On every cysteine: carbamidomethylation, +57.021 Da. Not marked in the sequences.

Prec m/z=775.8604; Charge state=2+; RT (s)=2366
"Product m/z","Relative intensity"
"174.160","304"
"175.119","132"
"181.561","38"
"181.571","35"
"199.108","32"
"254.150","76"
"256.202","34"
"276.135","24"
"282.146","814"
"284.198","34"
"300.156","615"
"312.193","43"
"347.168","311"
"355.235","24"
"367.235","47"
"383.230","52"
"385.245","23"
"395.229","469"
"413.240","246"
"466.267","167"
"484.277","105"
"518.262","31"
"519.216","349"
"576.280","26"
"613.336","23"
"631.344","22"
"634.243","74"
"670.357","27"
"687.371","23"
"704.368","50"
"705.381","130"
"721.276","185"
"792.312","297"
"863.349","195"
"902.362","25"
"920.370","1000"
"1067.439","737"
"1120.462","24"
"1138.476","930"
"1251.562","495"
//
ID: EK(ac)IAFGAASDGDGDR (prob. 98%)
Modifications: acetylation on K2
Calculated mass: 1549.7009 Da
Mass error: +3.5 ppm
Explained intensity: 89%
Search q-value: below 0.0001
Assigned peaks: 920.370 [y10], 1138.476 [y12], 282.146 [b2-H2O], 1067.439 [y11], 300.156 [b2], 1251.562 [y13], 395.229 [b3-H2O], 519.216 [y5], 347.168 [y3], 792.312 [y8], 413.240 [b3], 863.349 [y9], 721.276 [y7], 466.267 [b4-H2O], 175.119 [y1], 484.277 [b4], 634.243 [y6], 256.202 [K(ac)I-CO internal], 284.198 [K(ac)I internal], 670.357 [b6-H2O], 902.362 [y10-H2O], 355.235 [K(ac)IA internal], 276.135 [AFG internal], 1120.462 [y12-H2O], 613.336 [b5-H2O], 385.245 [a3], 631.344 [b5]

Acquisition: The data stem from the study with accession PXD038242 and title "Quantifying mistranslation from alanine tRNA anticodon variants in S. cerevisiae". The sample was sourced from Saccharomyces cerevisiae. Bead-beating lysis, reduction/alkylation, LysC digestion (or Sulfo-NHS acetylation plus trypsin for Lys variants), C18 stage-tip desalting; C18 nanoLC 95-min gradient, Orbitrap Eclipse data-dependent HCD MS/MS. Recorded for this sample: material: cells; medium: medium lacking leucine and uracil. Proteolytic enzyme: trypsin. Mass spectrometer: Orbitrap Eclipse. Fragmentation method: HCD.